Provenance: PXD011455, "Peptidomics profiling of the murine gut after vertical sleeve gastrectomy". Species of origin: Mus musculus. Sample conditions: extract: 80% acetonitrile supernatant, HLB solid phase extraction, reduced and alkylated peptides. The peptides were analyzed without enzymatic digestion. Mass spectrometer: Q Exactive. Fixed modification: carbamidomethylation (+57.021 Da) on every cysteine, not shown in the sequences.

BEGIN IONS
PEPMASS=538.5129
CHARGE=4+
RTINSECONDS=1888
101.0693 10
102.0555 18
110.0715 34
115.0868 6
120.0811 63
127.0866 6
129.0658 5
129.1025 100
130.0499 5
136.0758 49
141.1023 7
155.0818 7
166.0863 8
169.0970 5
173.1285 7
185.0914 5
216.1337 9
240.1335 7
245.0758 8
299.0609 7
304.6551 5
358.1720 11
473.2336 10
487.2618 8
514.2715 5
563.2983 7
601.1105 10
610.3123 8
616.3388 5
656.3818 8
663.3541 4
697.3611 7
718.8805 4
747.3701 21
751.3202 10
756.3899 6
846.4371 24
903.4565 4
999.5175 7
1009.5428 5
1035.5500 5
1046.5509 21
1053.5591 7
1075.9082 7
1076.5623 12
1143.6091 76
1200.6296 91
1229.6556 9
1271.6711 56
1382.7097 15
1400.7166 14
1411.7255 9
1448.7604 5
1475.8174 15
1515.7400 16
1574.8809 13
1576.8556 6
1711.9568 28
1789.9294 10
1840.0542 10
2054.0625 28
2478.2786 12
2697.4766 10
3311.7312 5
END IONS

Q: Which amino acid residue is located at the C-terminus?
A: Phenylalanine [F].

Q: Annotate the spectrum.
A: {"1200.6296": "y10", "1143.6091": "y9", "120.0811": "imm(F)", "1271.6711": "y11", "136.0758": "imm(Y)", "110.0715": "imm(H)", "846.4371": "y6", "1046.5509": "y8", "747.3701": "y5", "102.0555": "imm(E)", "1515.7400": "y13", "1382.7097": "y12-H2O", "1400.7166": "y12", "101.0693": "imm(Q)", "473.2336": "b4", "751.3202": "b6", "216.1337": "b2", "610.3123": "y4", "166.0863": "y1", "245.0758": "internal DE", "563.2983": "y9-H2O^2", "155.0818": "internal GP", "127.0866": "internal GP-CO", "129.0658": "internal AG", "185.0914": "internal PS"}

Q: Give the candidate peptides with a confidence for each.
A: SKQEYDEAGPSIVHRKCF, 0.98